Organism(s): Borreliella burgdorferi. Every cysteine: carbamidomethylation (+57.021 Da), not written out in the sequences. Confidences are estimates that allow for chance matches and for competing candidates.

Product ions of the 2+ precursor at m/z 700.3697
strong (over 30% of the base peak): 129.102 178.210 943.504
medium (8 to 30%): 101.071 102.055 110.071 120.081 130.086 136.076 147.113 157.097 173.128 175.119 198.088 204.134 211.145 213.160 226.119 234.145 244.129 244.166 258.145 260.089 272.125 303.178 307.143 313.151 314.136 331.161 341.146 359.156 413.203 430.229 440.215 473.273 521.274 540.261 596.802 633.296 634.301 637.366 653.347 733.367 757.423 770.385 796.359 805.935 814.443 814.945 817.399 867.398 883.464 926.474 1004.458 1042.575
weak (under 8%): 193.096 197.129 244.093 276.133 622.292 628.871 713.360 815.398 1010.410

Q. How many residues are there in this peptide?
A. 13 residues long.

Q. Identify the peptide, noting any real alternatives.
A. SNGVVPLVNNVCK (0.99)

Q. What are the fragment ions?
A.
147.113 y1
307.143 y2
634.301 y5
733.367 y6
943.504 y8
1042.575 y9
129.102 y1-H2O
130.086 y1-NH3
926.474 y8-NH3
341.146 b4-NH3
440.215 b5-NH3
637.366 int PLVNNV